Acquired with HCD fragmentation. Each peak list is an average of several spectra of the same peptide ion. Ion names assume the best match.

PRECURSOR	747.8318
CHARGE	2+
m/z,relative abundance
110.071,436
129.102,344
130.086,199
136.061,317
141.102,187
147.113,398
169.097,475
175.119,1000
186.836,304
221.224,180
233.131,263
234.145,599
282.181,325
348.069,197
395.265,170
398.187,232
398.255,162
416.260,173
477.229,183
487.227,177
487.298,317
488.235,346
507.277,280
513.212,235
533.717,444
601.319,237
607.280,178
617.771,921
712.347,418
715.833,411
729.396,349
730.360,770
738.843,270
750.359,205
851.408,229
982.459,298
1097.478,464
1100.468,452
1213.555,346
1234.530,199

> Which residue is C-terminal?
K (lysine).

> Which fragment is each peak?
| m/z | ion |
|---|---|
| 147.113 | y1 |
| 234.145 | y2 |
| 507.277 | y5 |
| 750.359 | y8 |
| 851.408 | y9 |
| 982.459 | y10 |
| 1097.478 | y11 |
| 1234.530 | y12 |
| 617.771 | y12^2+ |
| 398.187 | b3 |
| 513.212 | b4 |
| 129.102 | y1-H2O |
| 130.086 | y1-NH3 |
| 233.131 | a2 |
| 715.833 | prec-CH4SO^2+ |
| 110.071 | imm. H |

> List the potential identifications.
M[+15.9949]LHDMTGADSSVSK, probability 99%